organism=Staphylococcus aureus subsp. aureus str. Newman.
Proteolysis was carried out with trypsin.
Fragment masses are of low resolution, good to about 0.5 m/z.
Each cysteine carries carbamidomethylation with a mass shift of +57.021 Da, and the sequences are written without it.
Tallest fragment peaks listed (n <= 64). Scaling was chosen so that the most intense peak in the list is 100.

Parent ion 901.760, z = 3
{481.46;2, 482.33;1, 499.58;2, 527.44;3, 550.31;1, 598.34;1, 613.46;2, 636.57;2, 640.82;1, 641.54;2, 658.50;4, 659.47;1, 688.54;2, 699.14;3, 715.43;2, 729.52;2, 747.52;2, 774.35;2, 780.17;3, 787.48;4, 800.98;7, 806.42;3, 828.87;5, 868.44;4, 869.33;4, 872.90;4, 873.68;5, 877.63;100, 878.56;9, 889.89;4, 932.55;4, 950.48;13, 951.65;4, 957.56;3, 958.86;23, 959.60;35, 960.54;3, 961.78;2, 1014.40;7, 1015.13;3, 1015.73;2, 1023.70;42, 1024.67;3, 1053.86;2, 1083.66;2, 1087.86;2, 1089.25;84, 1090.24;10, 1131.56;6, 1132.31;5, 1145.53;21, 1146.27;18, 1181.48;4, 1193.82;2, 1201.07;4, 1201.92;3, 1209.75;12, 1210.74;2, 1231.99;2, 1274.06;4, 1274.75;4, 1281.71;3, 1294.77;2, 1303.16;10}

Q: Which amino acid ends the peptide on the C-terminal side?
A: K = lysine.

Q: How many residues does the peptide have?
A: A total of 22 residues.

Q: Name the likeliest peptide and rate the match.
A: VGEQLMEYPPYDK(+8.01)GEPFYAYYK(+8.01)
Estimated confidence: firm, 99%

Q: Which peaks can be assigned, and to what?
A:
y3	481.46
b5	527.44
b6	658.50
b6 13C	659.47
y11++	699.14
b7	787.48
y13++	828.87
y14++	877.63
b8-H2O	932.55
b8	950.48
b8 13C	951.65
y15++	958.86
y7	959.60
y7 13C	960.54
y16++	1023.70
y17++	1089.25
y9	1145.53
b20++	1193.82
y19++	1209.75
y20++	1274.06
y10	1281.71